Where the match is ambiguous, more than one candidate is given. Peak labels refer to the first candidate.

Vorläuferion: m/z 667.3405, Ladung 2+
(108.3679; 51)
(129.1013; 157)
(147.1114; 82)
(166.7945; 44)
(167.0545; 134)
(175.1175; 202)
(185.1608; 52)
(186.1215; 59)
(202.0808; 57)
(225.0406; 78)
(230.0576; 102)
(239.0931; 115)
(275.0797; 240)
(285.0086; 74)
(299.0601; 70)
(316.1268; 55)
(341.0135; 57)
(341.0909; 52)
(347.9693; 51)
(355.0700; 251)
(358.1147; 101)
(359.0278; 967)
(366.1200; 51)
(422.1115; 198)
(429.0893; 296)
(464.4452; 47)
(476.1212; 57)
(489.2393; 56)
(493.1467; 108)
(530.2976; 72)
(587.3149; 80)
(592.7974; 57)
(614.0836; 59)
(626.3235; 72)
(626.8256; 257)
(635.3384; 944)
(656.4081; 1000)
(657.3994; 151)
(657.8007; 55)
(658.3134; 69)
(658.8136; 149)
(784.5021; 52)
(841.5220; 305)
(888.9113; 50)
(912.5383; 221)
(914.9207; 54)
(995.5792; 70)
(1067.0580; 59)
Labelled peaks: 175.1175 -> y1 | 656.4081 -> y6 | 784.5021 -> y7 | 841.5220 -> y8 | 912.5383 -> y9 | 530.2976 -> y10^2+ | 587.3149 -> y11^2+ | 275.0797 -> b2 | 422.1115 -> b3 | 493.1467 -> b4 | 358.1147 -> b3-CH4SO | 476.1212 -> b4-NH3 | 635.3384 -> prec-CH4SO^2+ | 658.8136 -> prec-NH3^2+
Best hit: C[+57.0215]NM[+15.9949]AGKPAIVTR
P(correct): 0.99
Formula: C54H96N18O17S2
Theoretical neutral mass: 1332.6642 Da
Mass error: +1.7 ppm
Explained intensity: 49%
Bond coverage: 7 of 11
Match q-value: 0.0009
Measured neutral mass: 1332.666 Da
Residues whose order the peaks leave open: P7-T11

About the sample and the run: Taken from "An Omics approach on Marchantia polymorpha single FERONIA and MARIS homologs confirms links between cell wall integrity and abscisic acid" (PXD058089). Sample species: Marchantia polymorpha. Experimental condition: run type: fraction series; material: thallus with rhizoids; pooled conditions: Tak-1, Tak-2, Mpfer-1, Mpmri-1; extract: strong cation exchange fractionation; fraction: SCX fraction 7. The digesting enzyme was trypsin. Mass spectrometer Q Exactive Plus, fragmentation HCD.